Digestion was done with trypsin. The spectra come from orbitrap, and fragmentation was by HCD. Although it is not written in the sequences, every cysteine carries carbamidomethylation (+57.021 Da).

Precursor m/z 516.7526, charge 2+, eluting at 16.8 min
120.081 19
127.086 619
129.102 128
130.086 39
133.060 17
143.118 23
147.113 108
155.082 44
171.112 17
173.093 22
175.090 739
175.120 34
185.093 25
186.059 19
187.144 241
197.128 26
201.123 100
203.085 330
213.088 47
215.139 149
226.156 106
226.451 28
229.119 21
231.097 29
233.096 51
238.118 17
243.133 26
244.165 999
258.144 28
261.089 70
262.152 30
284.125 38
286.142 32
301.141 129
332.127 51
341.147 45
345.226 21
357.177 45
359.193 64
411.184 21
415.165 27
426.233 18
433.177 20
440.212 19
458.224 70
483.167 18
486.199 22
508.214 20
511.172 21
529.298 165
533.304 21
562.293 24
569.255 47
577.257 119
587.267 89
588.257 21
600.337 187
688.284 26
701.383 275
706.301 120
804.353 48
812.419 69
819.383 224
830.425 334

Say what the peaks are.
ion	m/z
y1-H2O	129.10
y1-NH3	130.09
int GL-CO	143.12
y1	147.11
int TA-H2O	155.08
int GL	171.11
int TA	173.09
a2	175.09
int DP-CO	185.09
int LD-CO	201.12
b2	203.09
int DP	213.09
y2-H2O	226.16
int LD	229.12
int ET	231.10
int ME-CO	233.10
y2	244.17
int ME	261.09
int GLD	286.14
b3	332.13
int AGLD	357.18
y3	359.19
b4-H2O	415.17
b4	433.18
b5-H2O	486.20
y5	529.30
y6	600.34
y7	701.38
y8-H2O	812.42
y8	830.43

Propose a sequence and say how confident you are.
AMETAGLDPK
Estimated confidence: 99%
Alternative assignments: -